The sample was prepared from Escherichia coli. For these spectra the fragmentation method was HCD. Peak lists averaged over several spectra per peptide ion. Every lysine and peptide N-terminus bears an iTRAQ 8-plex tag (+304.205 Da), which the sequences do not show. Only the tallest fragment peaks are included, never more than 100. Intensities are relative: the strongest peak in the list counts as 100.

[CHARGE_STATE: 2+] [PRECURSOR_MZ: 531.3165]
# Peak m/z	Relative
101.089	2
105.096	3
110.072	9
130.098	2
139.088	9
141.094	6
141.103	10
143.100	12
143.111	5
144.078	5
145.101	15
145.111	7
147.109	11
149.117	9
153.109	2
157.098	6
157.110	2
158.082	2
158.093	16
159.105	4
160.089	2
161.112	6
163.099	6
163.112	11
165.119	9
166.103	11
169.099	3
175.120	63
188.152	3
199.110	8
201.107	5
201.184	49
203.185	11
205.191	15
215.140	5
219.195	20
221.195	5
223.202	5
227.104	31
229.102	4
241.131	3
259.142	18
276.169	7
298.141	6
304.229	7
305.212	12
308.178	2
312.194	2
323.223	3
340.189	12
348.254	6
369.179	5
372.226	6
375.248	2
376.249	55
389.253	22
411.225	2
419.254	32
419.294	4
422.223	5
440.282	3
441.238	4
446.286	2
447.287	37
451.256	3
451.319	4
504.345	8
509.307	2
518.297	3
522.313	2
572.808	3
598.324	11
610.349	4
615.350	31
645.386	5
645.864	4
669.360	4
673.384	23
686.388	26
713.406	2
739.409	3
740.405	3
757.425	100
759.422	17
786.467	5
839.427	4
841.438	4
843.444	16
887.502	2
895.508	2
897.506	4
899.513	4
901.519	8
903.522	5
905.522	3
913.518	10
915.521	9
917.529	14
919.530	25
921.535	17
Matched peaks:
| m/z | ion |
|---|---|
| 175.120 | y1 +R |
| 276.169 | y2 +T |
| 389.253 | y3 +I |
| 518.297 | y4 +E |
| 615.350 | y5 +P |
| 308.178 | y5(2+) |
| 686.388 | y6 +A |
| 376.249 | b1 +A |
| 447.287 | b2 +A |
| 673.384 | b4 +PE |
| 786.467 | b5 +I |
| 157.110 | y1-18 |
| 158.093 | y1-17 |
| 259.142 | y2-17 |
| 372.226 | y3-17 |
| 598.324 | y5-17 |
| 669.360 | y6-17 |
| 348.254 | a1 |
| 419.294 | a2 |
| 645.386 | a4 |
| 522.313 | precursor-18(2+) |
| 298.141 | internal APE |
| 340.189 | internal PEI |
| 411.225 | internal APEI |
| 441.238 | internal PEIT |
| 305.212 | tag ion |
Candidate: AAPEITR
Est. probability: 0.99
Modified residues: only the fixed ones | Chemical formula: C39[13C]7H80N13[15N]O14 | Monoisotopic mass: 1060.6184 Da | Matched intensity: 36% | Cleavages seen: 6 of 6 | Order not shown by the fragments: none